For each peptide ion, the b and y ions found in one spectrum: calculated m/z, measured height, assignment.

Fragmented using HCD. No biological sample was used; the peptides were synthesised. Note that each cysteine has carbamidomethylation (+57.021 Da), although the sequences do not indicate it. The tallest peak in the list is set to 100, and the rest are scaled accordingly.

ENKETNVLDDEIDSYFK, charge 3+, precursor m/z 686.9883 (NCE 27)
147.113 7 y1
244.093 2 b2
294.181 12 y2
358.664 5 b6(2+)
372.188 2 b3
386.697 2 y6(2+)
408.198 18 b7(2+)
457.245 7 y3
464.740 3 b8(2+)
501.230 4 b4
508.732 1 y8(2+)
522.254 3 b9(2+)
544.277 21 y4
566.246 3 y9(2+)
579.767 3 b10(2+)
602.278 4 b5
622.788 5 y10(2+)
644.289 2 b11(2+)
659.304 51 y5
716.321 31 b6
772.388 45 y6
815.389 42 b7
901.430 19 y7
908.436 3 y15(2+)
928.473 4 b8
1016.457 37 y8
1043.500 3 b9
1131.484 100 y9
1158.527 3 b10
1244.568 26 y10
1287.570 3 b11

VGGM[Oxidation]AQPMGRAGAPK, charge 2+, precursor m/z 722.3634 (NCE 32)
147.113 2 y1
214.119 4 b3
244.166 30 y2
315.203 2 y3
361.154 10 b4
432.191 6 b5
443.261 3 y5
542.290 2 y11(2+)
560.250 10 b6
644.318 6 y13(2+)
656.384 6 y7
672.829 10 y14(2+)
787.424 2 y8
884.477 100 y9
1012.536 11 y10
1083.573 10 y11
1129.524 1 b12
1200.561 16 b13

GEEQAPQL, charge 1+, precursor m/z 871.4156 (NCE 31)
187.071 9 b2
260.160 11 y2
316.114 5 b3
357.213 100 y3
428.250 9 y4
444.173 3 b4
515.210 11 b5

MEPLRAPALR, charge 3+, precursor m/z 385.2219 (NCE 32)
175.119 23 y1
261.090 5 b2
288.203 3 y2
342.219 6 y6(2+)
359.240 2 y3
398.761 13 y7(2+)
447.288 100 y8(2+)
456.293 9 y4
511.809 14 y9(2+)
527.330 11 y5

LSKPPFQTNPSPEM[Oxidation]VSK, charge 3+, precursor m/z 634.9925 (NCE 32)
147.113 5 y1
201.123 17 b2
234.145 10 y2
329.218 5 b3
333.213 6 y3
353.676 12 y6(2+)
397.192 1 y7(2+)
399.729 4 b7(2+)
426.271 2 b4
445.718 39 y8(2+)
450.253 3 b8(2+)
480.249 8 y4
502.740 1 y9(2+)
507.274 3 b9(2+)
553.263 8 y10(2+)
609.291 3 y5
670.392 7 b6
706.344 100 y6
739.353 3 y13(2+)
787.880 31 y14(2+)
793.376 24 y7
798.451 12 b7
851.927 6 y15(2+)
890.429 92 y8
895.443 9 y16(2+)
899.499 8 b8
1004.472 8 y9
1013.541 12 b9
1105.519 7 y10

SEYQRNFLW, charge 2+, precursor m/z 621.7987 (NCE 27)
205.097 68 y1
217.082 21 b2
318.181 23 y2
380.145 4 b3
389.678 5 b6(2+)
463.212 25 b7(2+)
513.761 7 y7(2+)
519.754 6 b8(2+)
579.293 2 y4
664.305 6 b5
735.394 11 y5
778.348 13 b6
863.452 13 y6
925.416 59 b7
1026.516 28 y7
1038.500 100 b8

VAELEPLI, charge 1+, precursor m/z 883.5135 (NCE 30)
171.113 16 b2
245.186 20 y2
300.155 42 b3
342.239 100 y3
413.239 23 b4
471.281 5 y4
542.282 17 b5
639.335 4 b6

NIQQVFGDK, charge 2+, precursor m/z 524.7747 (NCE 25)
147.113 2 y1
228.134 28 b2
262.140 1 y2
319.161 9 y3
356.193 9 b3
411.211 8 y7(2+)
466.230 16 y4
467.753 11 y8(2+)
484.251 3 b4
565.298 11 y5
583.320 4 b5
693.357 26 y6
730.388 1 b6
821.415 100 y7
934.499 2 y8

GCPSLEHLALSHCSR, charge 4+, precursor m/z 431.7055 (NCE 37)
175.119 23 y1
218.059 30 b2
262.151 16 y2
280.124 22 y4(2+)
323.640 14 y5(2+)
415.701 8 y7(2+)
422.182 42 y3
441.559 3 y11(3+)
472.243 7 y8(2+)
540.772 20 y9(2+)
559.241 32 y4
605.293 9 y10(2+)
646.273 68 y5
705.351 9 y12(2+)
759.357 56 y6
830.394 100 y7
943.478 54 y8
1080.537 8 y9

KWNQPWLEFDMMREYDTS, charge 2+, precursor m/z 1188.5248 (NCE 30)
315.182 22 b2
429.224 22 b3
557.283 46 b4
654.336 10 b5
770.332 18 y6
840.415 15 b6
881.913 11 b13(2+)
901.372 11 y7
910.387 19 y14(2+)
946.435 11 b14(2+)
953.499 22 b7
1027.966 15 b15(2+)
1032.412 56 y8
1082.542 16 b8
1085.480 100 b16(2+)
1124.477 13 y17(2+)
1136.004 18 b17(2+)
1147.439 17 y9
1229.610 5 b9
1294.508 26 y10
1344.637 16 b10
1423.550 20 y11
1536.635 7 y12

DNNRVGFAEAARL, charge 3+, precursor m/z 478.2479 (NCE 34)
132.102 7 y1
250.614 4 b4(2+)
288.203 4 y2
300.148 5 b5(2+)
328.659 4 b6(2+)
359.240 13 y3
430.277 42 y4
500.221 100 b4
502.233 4 b9(2+)
559.320 43 y5
599.290 7 b5
630.357 46 y6
656.311 54 b6
777.425 14 y7
803.379 15 b7
834.447 31 y8
874.417 2 b8

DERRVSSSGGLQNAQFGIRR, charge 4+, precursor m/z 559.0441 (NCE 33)
175.119 76 y1
279.143 14 b4(2+)
324.701 14 y5(2+)
372.193 5 b6(2+)
388.730 19 y6(2+)
424.248 19 y7(2+)
462.896 10 b13(3+)
481.270 33 y8(2+)
486.575 14 b14(3+)
501.326 14 y4
516.247 62 b10(2+)
545.299 71 y9(2+)
559.632 43 y16(3+)
572.789 100 b11(2+)
601.841 14 y10(2+)
611.666 14 y17(3+)
630.352 57 y11(2+)
636.818 81 b12(2+)
648.394 19 y5
658.863 62 y12(2+)
687.019 24 b19(3+)
693.840 62 b13(2+)
702.379 38 y13(2+)
729.358 33 b14(2+)
745.895 24 y14(2+)
776.453 10 y6
789.411 24 y15(2+)
793.388 24 b15(2+)

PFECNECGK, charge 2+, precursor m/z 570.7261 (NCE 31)
147.113 11 y1
204.134 19 y2
245.128 41 b2
364.165 30 y3
374.171 19 b3
384.144 2 y6(2+)
493.208 7 y4
522.200 6 y8(2+)
534.202 6 b4
607.250 16 y5
648.245 2 b5
767.281 50 y6
777.287 4 b6
896.324 100 y7
937.318 3 b7
1043.392 82 y8

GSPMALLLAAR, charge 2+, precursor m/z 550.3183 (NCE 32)
145.061 4 b2
175.119 7 y1
242.114 4 b3
246.156 7 y2
317.193 19 y3
373.154 3 b4
430.277 38 y4
444.191 8 b5
478.292 86 y9(2+)
543.361 50 y5
557.275 4 b6
656.445 53 y6
670.359 2 b7
727.482 100 y7
858.523 39 y8
955.576 15 y9